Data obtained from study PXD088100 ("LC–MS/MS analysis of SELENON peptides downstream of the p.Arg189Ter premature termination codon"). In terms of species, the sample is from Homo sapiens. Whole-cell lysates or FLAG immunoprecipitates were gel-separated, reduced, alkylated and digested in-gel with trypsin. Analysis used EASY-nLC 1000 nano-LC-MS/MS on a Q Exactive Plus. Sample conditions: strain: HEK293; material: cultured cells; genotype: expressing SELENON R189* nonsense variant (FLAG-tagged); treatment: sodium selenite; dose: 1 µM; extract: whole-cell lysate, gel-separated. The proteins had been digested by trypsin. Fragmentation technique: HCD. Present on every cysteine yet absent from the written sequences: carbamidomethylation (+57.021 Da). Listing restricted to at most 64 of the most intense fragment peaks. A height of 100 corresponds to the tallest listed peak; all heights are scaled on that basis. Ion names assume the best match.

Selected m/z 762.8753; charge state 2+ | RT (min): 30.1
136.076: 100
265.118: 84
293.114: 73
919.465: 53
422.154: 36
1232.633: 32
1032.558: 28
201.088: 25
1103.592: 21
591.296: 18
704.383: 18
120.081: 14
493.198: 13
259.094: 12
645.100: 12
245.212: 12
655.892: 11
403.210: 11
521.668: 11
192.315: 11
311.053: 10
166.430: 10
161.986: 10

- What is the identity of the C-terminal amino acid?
  K (lysine).

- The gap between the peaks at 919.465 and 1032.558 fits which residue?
  Taking the difference yields 113.093, in agreement with leucine or isoleucine (L/I), residue mass 113.084.

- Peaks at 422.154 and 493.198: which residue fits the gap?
  That is a gap of 71.044, so it matches alanine (A) (residue mass 71.037).

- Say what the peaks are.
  {"591.30": "y5", "704.38": "y6 +L", "919.47": "y8 +SQ", "1032.56": "y9 +L", "1103.59": "y10 +A", "1232.63": "y11 +E", "293.11": "b2 +YE", "422.15": "b3 +E", "493.20": "b4 +A", "265.12": "a2", "201.09": "EA internal", "259.09": "EE internal", "136.08": "imm(Y)"}

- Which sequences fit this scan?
  YEEALSQLEESVK, high, 99%

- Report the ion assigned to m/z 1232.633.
  The peak at m/z 1232.633 is the ion y11, which here means the last 11 residues (EALSQLEESVK), charge 1+.

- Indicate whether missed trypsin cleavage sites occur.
  Missed cleavages: none.